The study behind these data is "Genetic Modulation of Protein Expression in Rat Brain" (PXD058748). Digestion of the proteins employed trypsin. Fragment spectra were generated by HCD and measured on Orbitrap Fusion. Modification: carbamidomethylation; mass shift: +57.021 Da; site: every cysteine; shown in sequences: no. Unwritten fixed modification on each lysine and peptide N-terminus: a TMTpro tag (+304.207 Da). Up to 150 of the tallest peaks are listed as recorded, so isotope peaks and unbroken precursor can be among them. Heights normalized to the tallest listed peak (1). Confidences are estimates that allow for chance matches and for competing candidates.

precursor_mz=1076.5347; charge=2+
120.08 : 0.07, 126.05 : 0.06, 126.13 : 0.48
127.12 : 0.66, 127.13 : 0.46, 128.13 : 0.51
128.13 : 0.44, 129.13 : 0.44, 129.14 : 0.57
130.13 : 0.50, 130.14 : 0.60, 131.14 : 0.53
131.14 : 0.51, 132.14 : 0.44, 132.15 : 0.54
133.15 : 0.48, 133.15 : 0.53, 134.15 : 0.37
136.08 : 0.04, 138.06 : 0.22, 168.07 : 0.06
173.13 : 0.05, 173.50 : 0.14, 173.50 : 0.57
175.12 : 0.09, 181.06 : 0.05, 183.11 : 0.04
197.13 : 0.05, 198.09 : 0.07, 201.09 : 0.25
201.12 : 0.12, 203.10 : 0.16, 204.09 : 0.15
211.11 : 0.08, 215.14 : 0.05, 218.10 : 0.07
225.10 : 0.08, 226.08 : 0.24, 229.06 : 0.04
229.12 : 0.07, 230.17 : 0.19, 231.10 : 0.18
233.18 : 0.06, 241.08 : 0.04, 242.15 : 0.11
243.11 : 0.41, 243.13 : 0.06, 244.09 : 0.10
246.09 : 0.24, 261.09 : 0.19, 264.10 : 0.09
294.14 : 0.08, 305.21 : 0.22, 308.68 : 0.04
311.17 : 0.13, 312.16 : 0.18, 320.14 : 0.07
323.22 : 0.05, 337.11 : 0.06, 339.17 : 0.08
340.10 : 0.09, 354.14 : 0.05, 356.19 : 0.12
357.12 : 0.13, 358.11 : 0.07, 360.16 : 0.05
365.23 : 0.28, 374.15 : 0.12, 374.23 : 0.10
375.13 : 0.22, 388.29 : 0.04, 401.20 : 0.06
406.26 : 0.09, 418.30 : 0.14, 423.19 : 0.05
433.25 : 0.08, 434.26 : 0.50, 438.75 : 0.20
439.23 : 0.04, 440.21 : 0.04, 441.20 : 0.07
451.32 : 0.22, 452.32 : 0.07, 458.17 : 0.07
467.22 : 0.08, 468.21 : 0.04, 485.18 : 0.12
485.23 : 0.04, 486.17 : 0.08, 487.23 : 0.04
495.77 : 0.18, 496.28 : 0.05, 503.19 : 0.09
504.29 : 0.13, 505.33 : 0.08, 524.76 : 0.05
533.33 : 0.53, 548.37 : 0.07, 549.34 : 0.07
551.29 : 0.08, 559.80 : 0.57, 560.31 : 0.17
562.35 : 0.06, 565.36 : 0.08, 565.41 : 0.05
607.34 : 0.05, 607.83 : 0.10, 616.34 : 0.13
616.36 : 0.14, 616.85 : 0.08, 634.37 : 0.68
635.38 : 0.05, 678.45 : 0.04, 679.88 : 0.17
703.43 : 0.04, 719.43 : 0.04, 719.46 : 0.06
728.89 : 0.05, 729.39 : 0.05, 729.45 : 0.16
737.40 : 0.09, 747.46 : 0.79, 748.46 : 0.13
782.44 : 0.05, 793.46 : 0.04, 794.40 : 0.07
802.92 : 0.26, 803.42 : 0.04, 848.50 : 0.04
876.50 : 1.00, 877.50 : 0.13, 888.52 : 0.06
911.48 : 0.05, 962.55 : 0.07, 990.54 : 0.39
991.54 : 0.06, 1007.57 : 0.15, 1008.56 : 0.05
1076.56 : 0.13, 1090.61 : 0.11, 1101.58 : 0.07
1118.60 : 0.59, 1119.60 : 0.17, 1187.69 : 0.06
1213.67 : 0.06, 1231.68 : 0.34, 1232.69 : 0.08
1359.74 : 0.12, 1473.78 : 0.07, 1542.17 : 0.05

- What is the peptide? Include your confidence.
  EVTLENQLQNMEVTEA
Conf.: probable, 90%

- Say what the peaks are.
  126.13 [reporter], 127.12 [reporter], 127.13 [reporter], 128.13 [reporter], 128.13 [reporter], 129.13 [reporter], 129.14 [reporter], 130.13 [reporter], 130.14 [reporter], 131.14 [reporter], 131.14 [reporter], 132.14 [reporter], 132.15 [reporter], 133.15 [reporter], 133.15 [reporter], 134.15 [reporter], 201.09 [y2-H2O], 305.21 [tag ion], 320.14 [y3], 356.19 [internal NQL], 357.12 [internal NME-H2O], 360.16 [internal MEV], 374.15 [internal QNM], 375.13 [internal NME], 401.20 [y4-H2O], 406.26 [a1], 434.26 [b1], 485.23 [internal LENQ], 487.23 [internal LQNM], 503.19 [internal QNME], 505.33 [a2], 533.33 [b2], 616.36 [b3-H2O], 634.37 [b3], 635.38 [b3 iso1], 719.46 [a4], 729.45 [b4-H2O], 747.46 [b4], 748.46 [b4 iso1], 848.50 [a5], 876.50 [b5], 877.50 [b5 iso1], 962.55 [a6], 990.54 [b6], 991.54 [b6 iso1], 1090.61 [a7], 1101.58 [b7-NH3], 1118.60 [b7], 1119.60 [b7 iso1], 1213.67 [b8-H2O], 1231.68 [b8], 1232.69 [b8 iso1], 1359.74 [b9], 1473.78 [b10]